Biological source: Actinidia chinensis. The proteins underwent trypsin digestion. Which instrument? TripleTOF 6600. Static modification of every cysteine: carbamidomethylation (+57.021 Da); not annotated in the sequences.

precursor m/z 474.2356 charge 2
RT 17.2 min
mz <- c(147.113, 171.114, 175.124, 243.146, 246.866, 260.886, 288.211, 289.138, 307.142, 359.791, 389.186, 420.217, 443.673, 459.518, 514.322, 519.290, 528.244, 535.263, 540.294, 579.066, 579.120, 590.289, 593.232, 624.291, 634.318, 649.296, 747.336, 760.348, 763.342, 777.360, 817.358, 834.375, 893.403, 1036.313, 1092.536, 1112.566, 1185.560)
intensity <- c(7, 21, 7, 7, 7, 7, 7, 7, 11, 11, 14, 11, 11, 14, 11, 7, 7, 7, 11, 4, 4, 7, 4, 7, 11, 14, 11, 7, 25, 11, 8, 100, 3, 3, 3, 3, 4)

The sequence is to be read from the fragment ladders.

The precursor has m/z 474.2356 and charge 2+, which gives a neutral mass of 946.457 Da.

The y series is read from the C-terminus and starts from water plus a proton (19.018):
y1 147.113: +128.095 = K
y2 307.142: +160.029 = C(+57.02)
y4 535.263: +228.121 = a gap that may be D + L/I, or E + V (this step gives no order)
y5 649.296: +114.033 = N
y6 777.360: +128.064 = Q
y7 834.375: +57.015 = G
Remainder from the last y ion to MH+: 113.09 = L/I

The b ions, taken from the N-terminus, build up from a proton (1.007):
b2 171.114: +170.107 = a gap that may be A + V, or G + L/I (this step gives no order)
b(n) 528.244: +357.130 = a gap, left open
Difference between MH+ less water and the last b ion: 401.21 = a gap, left open

Between the cleavages of b 528.244 and y 535.263, by the precursor mass: 115.04 = D
Between the cleavages of b 528.244 and y 307.142, by the precursor mass: 113.09 = L/I

LGQNDLCK is the matched peptide, and its calculated mass is 946.454 Da. These steps cannot tell L from I.

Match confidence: 99%
Ions assigned: 147.113 y1 | 171.114 b2 | 307.142 y2 | 389.186 y6 2+ | 528.244 b5 | 535.263 y4 | 624.291 b6-NH3 | 649.296 y5 | 777.360 y6 | 817.358 y7-NH3 | 834.375 y7